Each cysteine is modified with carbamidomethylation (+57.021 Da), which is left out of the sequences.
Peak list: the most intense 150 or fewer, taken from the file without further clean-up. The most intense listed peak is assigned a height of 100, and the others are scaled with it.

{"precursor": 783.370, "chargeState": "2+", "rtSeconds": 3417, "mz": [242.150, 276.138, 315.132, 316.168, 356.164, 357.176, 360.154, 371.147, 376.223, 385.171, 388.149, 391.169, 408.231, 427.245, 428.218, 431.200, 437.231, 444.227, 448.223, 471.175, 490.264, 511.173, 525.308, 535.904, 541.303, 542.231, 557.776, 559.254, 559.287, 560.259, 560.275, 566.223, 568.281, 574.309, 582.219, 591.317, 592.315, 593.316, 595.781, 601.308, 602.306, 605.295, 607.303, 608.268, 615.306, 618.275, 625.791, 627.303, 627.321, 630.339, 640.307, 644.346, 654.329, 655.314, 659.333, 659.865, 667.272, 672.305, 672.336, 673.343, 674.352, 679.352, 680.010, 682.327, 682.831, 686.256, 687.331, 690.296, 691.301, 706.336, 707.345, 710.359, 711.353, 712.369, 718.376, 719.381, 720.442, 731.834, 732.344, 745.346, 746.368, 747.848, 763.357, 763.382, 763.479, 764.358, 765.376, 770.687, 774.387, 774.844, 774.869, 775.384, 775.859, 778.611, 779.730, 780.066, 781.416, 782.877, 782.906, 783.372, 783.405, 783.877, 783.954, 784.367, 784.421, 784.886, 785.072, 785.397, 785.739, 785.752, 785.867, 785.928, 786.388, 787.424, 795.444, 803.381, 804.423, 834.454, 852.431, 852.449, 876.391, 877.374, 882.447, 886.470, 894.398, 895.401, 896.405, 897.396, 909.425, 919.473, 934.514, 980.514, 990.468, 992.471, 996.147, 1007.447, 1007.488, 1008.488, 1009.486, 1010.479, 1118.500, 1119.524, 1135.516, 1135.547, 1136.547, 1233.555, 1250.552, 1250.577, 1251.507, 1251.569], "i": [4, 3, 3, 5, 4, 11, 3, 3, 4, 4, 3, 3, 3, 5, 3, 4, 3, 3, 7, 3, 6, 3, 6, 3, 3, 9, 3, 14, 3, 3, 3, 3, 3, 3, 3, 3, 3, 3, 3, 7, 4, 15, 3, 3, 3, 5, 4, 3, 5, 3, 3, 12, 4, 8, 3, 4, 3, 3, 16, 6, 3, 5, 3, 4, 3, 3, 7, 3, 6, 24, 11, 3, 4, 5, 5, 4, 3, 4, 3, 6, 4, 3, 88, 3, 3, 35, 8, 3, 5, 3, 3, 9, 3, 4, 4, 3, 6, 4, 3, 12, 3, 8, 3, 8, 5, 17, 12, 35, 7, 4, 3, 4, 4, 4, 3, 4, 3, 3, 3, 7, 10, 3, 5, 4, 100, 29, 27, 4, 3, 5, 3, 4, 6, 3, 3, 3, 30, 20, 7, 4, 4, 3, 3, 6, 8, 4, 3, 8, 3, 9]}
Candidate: AMLDQLMGSDNGVSK
Match confidence: firm
PTMs: none
Elemental formula: C63H108N18O24S2
Calculated monoisotopic mass: 1564.7225 Da
Intensity explained: 54%
Backbone bonds with an ion: 8 of 14
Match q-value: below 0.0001
Observed mass: 1564.725 Da
Fragment matches:
  242.15 int QL
  316.17 b3
  357.18 int LDQ
  431.20 b4
  542.23 b5-NH3
  559.25 b5
  560.26 b5 M+1
  568.28 y11++
  625.79 y12++
  644.35 a6
  654.33 b6-H2O
  655.31 b6-NH3
  672.34 b6
  673.34 b6 M+1
  674.35 b6 M+2
  682.33 y13++
  682.83 y13++ M+1
  706.34 y7
  707.35 y7 M+1
  745.35 y8-H2O
  747.85 y14++
  763.36 y8
  764.36 y8 M+1
  774.87 parent-NH3++
  775.38 a7
  783.37 parent++
  783.88 parent++ M+1
  803.38 b7
  876.39 y9-H2O
  877.37 y9-NH3
  894.40 y9
  895.40 y9 M+1
  896.41 y9 M+2
  990.47 y10-NH3
  1007.49 y10
  1008.49 y10 M+1
  1009.49 y10 M+2
  1118.50 y11-NH3
  1135.55 y11
  1233.56 y12-NH3
  1250.58 y12

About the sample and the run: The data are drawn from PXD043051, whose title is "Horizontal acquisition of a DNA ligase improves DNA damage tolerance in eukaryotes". organism=Adineta vaga. Proteins were proteolysed with trypsin. The spectra were recorded on timsTOF Pro.